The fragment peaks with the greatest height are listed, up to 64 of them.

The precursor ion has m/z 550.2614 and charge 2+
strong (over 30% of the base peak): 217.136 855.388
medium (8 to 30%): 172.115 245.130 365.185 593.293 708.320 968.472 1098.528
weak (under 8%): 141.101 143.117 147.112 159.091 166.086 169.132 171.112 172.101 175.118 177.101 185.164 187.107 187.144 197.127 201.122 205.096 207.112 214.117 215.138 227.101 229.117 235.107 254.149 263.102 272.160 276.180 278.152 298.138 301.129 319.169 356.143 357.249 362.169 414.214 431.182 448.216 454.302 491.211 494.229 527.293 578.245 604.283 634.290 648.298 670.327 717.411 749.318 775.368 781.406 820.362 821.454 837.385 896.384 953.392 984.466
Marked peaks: 855.388 is y7+ | 217.136 is a2+ | 708.320 is y6+ | 968.472 is y8+ | 593.293 is y5+ | 245.130 is b2+ | 365.185 is y3+ | 494.229 is y4+ | 147.112 is y1+ | 278.152 is y2+ | 235.107 is internal-FD-CO | 263.102 is internal-FD | 362.169 is internal-FDV | 491.211 is internal-FDVE | 229.117 is internal-VE | 837.385 is y7-H2O+ | 201.122 is internal-VE-CO
Peptide candidates:
1) MIFDVESMK (confidence 99%)
Modified residues: none
Chemical formula: C48H78N10O15S2
Calculated mass: 1098.5090 Da
Mass error: -0.6 ppm
Explained intensity: 68%
Bond coverage: 8 of 8
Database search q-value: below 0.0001
Protein: Poly [ADP-ribose] polymerase 1 (PARP1, P09874)
Protein positions: 675-683
Species: Homo sapiens
Observed mass: 1098.508 Da
Order not fixed by the main ion series: none

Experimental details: Sampled organism(s): Homo sapiens. Sample conditions: strain: HCT116; material: cells; treatment: doxorubicin and biotin; dose: doxorubicin 1 µM; biotin 50 µM; time: 24 h; medium: McCoy's 5A with dialyzed FBS; extract: streptavidin enrichment of biotinylated proteins. Peptides were produced with trypsin as the protease. The peptides were measured on Q Exactive. Where isotope peaks gave a fragment's charge, it was converted to its singly charged m/z.